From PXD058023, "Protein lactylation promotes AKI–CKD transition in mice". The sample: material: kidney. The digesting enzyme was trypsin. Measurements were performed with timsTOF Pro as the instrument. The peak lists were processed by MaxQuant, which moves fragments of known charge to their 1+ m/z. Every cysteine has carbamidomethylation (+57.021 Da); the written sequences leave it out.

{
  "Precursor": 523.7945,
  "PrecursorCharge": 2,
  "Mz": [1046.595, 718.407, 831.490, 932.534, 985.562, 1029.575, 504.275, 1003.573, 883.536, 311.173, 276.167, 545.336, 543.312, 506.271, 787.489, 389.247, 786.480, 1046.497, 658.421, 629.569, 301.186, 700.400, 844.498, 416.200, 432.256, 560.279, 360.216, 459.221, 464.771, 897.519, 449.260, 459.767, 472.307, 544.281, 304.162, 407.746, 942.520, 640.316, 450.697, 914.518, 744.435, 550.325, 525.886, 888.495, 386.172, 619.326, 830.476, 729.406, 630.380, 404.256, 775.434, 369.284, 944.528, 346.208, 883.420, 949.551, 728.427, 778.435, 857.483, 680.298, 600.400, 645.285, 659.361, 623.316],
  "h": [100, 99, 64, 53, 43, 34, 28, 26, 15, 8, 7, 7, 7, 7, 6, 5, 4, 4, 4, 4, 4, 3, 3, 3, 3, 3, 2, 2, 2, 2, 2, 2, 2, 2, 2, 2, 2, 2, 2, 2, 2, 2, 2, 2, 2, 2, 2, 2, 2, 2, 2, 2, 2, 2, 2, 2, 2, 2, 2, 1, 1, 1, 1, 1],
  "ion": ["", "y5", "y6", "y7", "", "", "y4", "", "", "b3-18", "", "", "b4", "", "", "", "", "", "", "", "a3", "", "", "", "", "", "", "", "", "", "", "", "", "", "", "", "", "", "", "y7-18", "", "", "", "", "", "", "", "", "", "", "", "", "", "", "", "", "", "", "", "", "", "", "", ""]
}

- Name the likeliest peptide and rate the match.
  NTLK(hib)PPYK (confidence 0.90)

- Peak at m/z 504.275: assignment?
  The peak at m/z 504.275 belongs to y4, i.e. the last 4 residues (PPYK), charge 1+.